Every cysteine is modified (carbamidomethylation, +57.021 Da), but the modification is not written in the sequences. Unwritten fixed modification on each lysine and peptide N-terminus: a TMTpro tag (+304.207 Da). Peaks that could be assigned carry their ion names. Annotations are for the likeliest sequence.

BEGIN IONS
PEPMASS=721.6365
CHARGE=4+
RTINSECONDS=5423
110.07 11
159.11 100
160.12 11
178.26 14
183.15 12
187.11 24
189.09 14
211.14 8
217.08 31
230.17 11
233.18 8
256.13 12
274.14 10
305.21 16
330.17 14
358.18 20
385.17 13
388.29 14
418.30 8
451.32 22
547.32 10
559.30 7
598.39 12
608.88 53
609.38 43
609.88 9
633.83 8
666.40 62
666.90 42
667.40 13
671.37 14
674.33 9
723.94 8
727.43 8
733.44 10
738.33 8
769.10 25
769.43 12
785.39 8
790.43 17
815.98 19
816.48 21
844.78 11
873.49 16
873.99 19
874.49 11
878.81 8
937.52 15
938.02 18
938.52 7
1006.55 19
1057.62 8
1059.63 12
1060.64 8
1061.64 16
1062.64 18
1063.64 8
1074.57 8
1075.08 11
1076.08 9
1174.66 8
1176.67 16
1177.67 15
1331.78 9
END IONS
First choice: no peptide assigned
Neutral mass: 2882.517 Da

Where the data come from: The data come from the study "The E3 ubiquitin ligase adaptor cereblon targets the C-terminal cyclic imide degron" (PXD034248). Derived from Homo sapiens. The sample was digested using trypsin. Precursor fragmentation: HCD. Fragment tolerance: 0.5 m/z.